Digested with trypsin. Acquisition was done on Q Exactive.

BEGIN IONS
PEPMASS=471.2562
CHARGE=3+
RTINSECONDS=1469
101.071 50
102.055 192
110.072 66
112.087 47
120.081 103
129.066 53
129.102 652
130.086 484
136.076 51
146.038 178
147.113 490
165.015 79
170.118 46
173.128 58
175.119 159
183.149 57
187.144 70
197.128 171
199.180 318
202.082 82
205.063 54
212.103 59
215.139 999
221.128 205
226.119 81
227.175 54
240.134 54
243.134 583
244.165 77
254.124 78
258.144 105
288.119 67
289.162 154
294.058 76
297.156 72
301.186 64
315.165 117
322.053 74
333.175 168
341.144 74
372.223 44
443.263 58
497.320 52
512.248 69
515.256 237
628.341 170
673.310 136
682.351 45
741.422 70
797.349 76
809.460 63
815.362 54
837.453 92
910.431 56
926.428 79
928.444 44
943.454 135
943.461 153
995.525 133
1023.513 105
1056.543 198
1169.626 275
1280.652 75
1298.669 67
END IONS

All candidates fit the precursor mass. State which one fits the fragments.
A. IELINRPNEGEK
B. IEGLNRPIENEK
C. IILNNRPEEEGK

The answer is A, IELINRPNEGEK.

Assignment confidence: 99%
Explained peaks:
| m/z | ion |
|---|---|
| 147.113 | y1 |
| 333.175 | y3 |
| 673.310 | y6 |
| 943.461 | y8 |
| 1056.543 | y9 |
| 1169.626 | y10 |
| 1298.669 | y11 |
| 243.134 | b2 |
| 129.102 | y1-H2O |
| 130.086 | y1-NH3 |
| 258.144 | y2-H2O |
| 315.165 | y3-H2O |
| 926.428 | y8-NH3 |
| 1280.652 | y11-H2O |
| 215.139 | a2 |
| 199.180 | int LI-CO |
| 212.103 | int PN |
| 227.175 | int LI |
| 341.144 | int PNE |
| 497.320 | int LINR |
| 102.055 | imm. E |
| 112.087 | imm. R-NH3 |